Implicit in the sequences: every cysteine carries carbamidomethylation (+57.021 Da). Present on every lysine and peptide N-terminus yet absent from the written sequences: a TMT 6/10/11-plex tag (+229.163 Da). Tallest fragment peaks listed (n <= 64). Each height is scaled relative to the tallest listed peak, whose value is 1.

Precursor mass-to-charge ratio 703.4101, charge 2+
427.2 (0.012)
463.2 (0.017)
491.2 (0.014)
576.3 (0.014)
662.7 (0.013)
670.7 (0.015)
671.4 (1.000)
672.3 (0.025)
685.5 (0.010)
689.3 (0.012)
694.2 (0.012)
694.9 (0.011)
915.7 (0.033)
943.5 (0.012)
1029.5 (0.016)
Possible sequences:
1. M[Oxidation]NPEIISK (prob. 0.99)
Elemental formula: C56[13C]8H110N12[15N]2O18S
Backbone bonds with an ion: 1 of 7
Protein match: Transcription elongation factor SPT5 (SPT5, P27692)
Protein's organism: Saccharomyces cerevisiae
Observed mass: 1404.806 Da
Fragment assignments:
915.7 y6
671.4 y4-H2O

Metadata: The sample comes from Saccharomyces cerevisiae. Recorded for this sample: run type: fraction series; method: TMT 2-plex, multinotch SPS-MS3, Orbitrap Fusion; fraction: fraction 17. Expect fragment mass errors of up to 0.5 m/z.